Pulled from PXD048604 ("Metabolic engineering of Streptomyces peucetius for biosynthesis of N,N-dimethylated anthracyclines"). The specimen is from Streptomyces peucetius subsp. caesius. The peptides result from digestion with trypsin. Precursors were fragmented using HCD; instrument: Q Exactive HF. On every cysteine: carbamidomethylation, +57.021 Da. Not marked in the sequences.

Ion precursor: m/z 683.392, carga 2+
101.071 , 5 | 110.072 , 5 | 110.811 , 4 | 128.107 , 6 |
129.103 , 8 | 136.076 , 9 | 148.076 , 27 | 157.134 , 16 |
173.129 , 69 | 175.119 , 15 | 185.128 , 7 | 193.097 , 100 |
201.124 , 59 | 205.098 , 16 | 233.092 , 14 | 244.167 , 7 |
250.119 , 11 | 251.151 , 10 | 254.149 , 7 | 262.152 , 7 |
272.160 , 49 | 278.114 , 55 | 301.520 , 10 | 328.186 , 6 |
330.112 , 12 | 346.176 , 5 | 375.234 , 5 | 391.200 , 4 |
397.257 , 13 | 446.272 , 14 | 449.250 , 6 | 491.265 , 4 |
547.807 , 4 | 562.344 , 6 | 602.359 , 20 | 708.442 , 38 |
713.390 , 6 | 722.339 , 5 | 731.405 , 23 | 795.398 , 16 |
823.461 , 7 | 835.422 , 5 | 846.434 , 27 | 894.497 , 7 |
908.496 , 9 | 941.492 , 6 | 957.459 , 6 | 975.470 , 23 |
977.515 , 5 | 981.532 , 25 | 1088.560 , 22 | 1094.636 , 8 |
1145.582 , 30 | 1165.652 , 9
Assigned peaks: 397.257: y3 +HLK, 708.442: y6 +PTL, 823.461: y7 +D, 894.497: y8 +A, 981.532: y9 +S, 491.265: y9++, 1094.636: y10 +L, 547.807: y10++, 1165.652: y11 +A, 201.124: b2 +TV, 272.160: b3 +A, 129.103: y1-H2O, 254.149: b3-H2O, 1088.560: b11-H2O, 173.129: a2, 244.167: a3, 449.250: internal PTLH, 110.072: H immonium
Sequence: TVALSADPTLHLK
Conf.: confident
Alternatives: -
Mods: none
Calculated monoisotopic mass: 1364.7664 Da
Bond coverage: 7 of 12
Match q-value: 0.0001
Measured neutral mass: 1364.769 Da
Order taken from the database: T1-V2, P8-L10, H11-K13